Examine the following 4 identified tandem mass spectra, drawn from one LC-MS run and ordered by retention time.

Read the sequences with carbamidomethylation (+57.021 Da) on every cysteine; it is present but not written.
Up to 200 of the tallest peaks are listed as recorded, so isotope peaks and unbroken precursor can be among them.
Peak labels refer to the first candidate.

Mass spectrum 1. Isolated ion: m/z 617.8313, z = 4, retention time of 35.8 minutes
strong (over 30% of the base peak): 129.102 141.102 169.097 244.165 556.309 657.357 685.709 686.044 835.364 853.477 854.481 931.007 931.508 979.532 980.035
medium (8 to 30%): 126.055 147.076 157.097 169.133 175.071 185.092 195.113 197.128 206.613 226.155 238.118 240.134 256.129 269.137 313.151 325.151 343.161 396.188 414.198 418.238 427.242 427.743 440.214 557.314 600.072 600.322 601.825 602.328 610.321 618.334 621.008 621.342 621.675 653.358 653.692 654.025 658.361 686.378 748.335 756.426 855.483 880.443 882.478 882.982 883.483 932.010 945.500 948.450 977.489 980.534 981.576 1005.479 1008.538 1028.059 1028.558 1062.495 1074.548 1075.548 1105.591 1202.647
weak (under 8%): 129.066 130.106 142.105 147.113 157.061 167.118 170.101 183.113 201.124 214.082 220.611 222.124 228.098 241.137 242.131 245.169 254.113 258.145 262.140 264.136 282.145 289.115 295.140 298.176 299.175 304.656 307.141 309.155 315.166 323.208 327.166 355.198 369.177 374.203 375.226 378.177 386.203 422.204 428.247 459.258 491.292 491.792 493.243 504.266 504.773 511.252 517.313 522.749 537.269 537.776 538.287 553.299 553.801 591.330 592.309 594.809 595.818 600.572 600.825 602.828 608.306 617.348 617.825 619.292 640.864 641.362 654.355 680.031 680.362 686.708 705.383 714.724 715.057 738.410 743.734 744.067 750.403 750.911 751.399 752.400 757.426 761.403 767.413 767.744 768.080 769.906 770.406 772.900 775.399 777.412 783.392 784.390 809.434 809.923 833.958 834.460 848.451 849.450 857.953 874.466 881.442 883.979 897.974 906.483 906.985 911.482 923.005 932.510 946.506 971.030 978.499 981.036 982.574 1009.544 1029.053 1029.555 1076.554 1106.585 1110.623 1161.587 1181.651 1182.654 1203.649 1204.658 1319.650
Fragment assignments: 147.113: y1 +K; 244.165: y2 +P; 459.258: y4 +SQ; 556.309: y5 +P; 657.357: y6 +T; 756.426: y7 +V; 853.477: y8 +P; 427.242: y8(2+); 981.576: y9 +K; 491.292: y9(2+); 1110.623: y10 +E; 1181.651: y11 +A; 591.330: y11(2+); 640.864: y12(2+) +V; 705.383: y13(2+) +E; 769.906: y14(2+) +E; 833.958: y15(2+) +K; 882.478: y16(2+) +P; 931.007: y17(2+) +P; 621.008: y17(3+); 979.532: y18(2+) +P; 653.358: y18(3+); 1028.059: y19(2+) +P; 685.709: y19(3+); 714.724: y20(3+) +S; 743.734: y21(3+) +S; 767.413: y22(3+) +A; 600.072: y23(4+) +P; 169.097: b2 +AP; 240.134: b3 +A; 327.166: b4 +S; 414.198: b5 +S; 511.252: b6 +P; 608.306: b7 +P; 906.483: b18(2+); 129.102: y1-18; 226.155: y2-18; 355.198: y3-17; 738.410: y7-18; 418.238: y8-18(2+); 222.124: b3-18; 309.155: b4-18; 396.188: b5-18; 493.243: b6-18; 897.974: b18-17(2+); 141.102: a2; 386.203: a5; 157.097: SP-28 internal; 167.118: PP-28 internal; 169.133: PV-28 internal; 183.113: VT-18 internal; 185.092: SP internal; 195.113: PP internal; 197.128: PV internal; 201.124: VT internal; 238.118: PAS-18 internal; 256.129: PAS internal; 258.145: KE internal; 264.136: SPP-18 internal; 282.145: SPP internal; 295.140: PSQ-18 internal; 298.176: PVT internal; 313.151: PSQ internal; 323.208: PPK internal; 343.161: PASS internal; 369.177: SSPP internal; 428.247: VAEK internal; 440.214: PASSP internal; 517.313: PPPPK internal; 537.269: PASSPP internal; 610.321: PVTPSQ internal; 680.362: PPKEEV internal; 130.106: y1-18 13C; 142.105: a2 13C; 170.101: b2 13C; 241.137: b3 13C; 245.169: y2 13C; 427.743: y8(2+) 13C; 491.792: y9(2+) 13C; 557.314: y5 13C; 600.322: y23(4+) 13C; 600.572: y23(4+) 13C2; 600.825: y23(4+) 13C3; 621.342: y17(3+) 13C; 621.675: y17(3+) 13C2; 641.362: y12(2+) 13C; 653.692: y18(3+) 13C; 654.025: y18(3+) 13C2; 654.355: y18(3+) 13C3; 658.361: y6 13C; 686.044: y19(3+) 13C; 686.378: y19(3+) 13C2; 686.708: y19(3+) 13C3; 715.057: y20(3+) 13C; 744.067: y21(3+) 13C; 757.426: y7 13C; 767.744: y22(3+) 13C; 768.080: y22(3+) 13C2; 770.406: y14(2+) 13C; 834.460: y15(2+) 13C; 854.481: y8 13C; 855.483: y8 13C2; 882.982: y16(2+) 13C; 883.483: y16(2+) 13C2; 883.979: y16(2+) 13C3; 906.985: b18(2+) 13C; 931.508: y17(2+) 13C; 932.010: y17(2+) 13C2; 932.510: y17(2+) 13C3; 980.035: y18(2+) 13C; 980.534: y18(2+) 13C2; 981.036: y18(2+) 13C3; 982.574: y9 13C; 1028.558: y19(2+) 13C; 1029.053: y19(2+) 13C2; 1029.555: y19(2+) 13C3; 1182.654: y11 13C
First choice: APASSPPPPKEEVAEKPVTPSQPK
Probability correct: 0.99
Protein's organism: Solanum lycopersicum
Probably co-isolated: SSGGLSEDEIDK (2+), giving 175.071: b2; 262.140: y2; 289.115: b4; 375.226: y3; 504.266: y4; 619.292: y5; 748.335: y6; 835.364: y7; 948.450: y8; 1005.479: y9; 1062.495: y10

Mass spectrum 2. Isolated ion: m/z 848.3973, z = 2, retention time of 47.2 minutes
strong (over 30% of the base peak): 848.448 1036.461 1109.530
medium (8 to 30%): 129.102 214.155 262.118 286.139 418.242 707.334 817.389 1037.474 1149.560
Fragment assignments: 418.242: y4; 707.334: y7 +SSD; 1036.461: y10 +SNQ; 1149.560: y11 +I; 286.139: b3 +VAD; 817.389: y8-18; 262.118: FN internal
First choice: VADFNISNQSSDTAAR
Probability correct: 0.90
Protein's organism: Solanum lycopersicum

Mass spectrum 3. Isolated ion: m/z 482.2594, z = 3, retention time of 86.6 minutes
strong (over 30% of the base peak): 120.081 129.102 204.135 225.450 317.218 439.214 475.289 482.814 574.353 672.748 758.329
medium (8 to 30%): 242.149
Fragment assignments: 204.135: y2 +GK; 317.218: y3 +L; 475.289: y5 +GT; 574.353: y6 +V; 439.214: b4; 758.329: b7 +FDG; 129.102: y1-18; 120.081: Imm-F
First choice: HMGIFDGLVGTLGK
Probability correct: 0.90
Protein's organism: Solanum lycopersicum

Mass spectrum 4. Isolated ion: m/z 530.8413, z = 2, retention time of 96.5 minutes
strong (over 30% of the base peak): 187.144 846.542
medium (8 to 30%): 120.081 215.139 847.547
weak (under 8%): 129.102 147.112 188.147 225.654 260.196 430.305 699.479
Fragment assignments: 147.112: y1 +K; 260.196: y2 +L; 430.305: y4 +GI; 699.479: y7 +GVI; 846.542: y8 +F; 215.139: b2 +TI; 129.102: y1-18; 187.144: a2; 120.081: Imm-F; 188.147: a2 13C; 847.547: y8 13C
First choice: TIFGVIGILK
Probability correct: 0.99
Protein's organism: Solanum lycopersicum

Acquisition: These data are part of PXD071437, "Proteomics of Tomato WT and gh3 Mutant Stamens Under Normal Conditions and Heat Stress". Species sampled: Solanum lycopersicum. The protease here was trypsin. The measurements were made on Q Exactive.